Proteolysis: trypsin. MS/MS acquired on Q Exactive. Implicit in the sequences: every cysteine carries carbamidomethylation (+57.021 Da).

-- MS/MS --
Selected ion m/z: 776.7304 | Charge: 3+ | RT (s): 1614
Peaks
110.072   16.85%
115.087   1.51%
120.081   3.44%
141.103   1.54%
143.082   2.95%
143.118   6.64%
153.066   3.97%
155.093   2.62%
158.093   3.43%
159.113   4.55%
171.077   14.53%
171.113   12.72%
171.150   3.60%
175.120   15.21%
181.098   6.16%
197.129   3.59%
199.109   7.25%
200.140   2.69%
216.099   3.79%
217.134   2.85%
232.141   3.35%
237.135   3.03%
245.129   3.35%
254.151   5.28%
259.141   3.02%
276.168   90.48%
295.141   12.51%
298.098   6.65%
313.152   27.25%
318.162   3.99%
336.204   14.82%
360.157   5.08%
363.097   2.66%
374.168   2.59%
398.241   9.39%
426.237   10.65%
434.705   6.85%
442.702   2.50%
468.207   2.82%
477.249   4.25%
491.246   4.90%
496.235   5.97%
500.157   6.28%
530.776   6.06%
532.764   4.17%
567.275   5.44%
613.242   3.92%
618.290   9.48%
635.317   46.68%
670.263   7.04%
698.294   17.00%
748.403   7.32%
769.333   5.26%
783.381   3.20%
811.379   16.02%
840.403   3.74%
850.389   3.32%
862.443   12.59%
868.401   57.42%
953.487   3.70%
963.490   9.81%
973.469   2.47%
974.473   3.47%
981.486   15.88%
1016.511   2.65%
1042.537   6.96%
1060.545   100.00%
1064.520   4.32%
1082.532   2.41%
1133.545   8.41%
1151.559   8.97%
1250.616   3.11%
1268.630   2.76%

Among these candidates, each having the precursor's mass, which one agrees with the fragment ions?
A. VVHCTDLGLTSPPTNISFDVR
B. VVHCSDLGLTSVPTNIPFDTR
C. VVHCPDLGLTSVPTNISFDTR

B, i.e. VVHCSDLGLTSVPTNIPFDTR. Per candidate, the matched b and y ions number 3 for A, 19 for B and 6 for C.

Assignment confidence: confident
Peaks accounted for: 175.120 = y1, 276.168 = y2, 635.317 = y5, 318.162 = y5++, 748.403 = y6, 862.443 = y7, 963.490 = y8, 1060.545 = y9, 530.776 = y9++, 336.204 = b3, 496.235 = b4, 698.294 = b6, 811.379 = b7, 868.401 = b8, 434.705 = b8++, 981.486 = b9, 491.246 = b9++, 1082.532 = b10, 1268.630 = b12, 158.093 = y1-NH3, 259.141 = y2-NH3, 374.168 = y3-NH3, 618.290 = y5-NH3, 1042.537 = y9-H2O, 850.389 = b8-H2O, 1064.520 = b10-H2O, 532.764 = b10-H2O++, 1151.559 = b11-H2O, 1250.616 = b12-H2O, 171.150 = a2, 783.381 = a7, 840.403 = a8, 953.487 = a9, 143.118 = internal LG-CO, 171.113 = internal LG, 181.098 = internal PT-H2O, 197.129 = internal VP, 199.109 = internal PT, 216.099 = internal TN, 217.134 = internal PF-CO, 237.135 = internal VH, 245.129 = internal PF, 295.141 = internal PTN-H2O, 298.098 = internal HC, 313.152 = internal PTN, 360.157 = internal PFD, 363.097 = internal CSD, 426.237 = internal PTNI, 500.157 = internal HCSD, 110.072 = imm H, 120.081 = imm F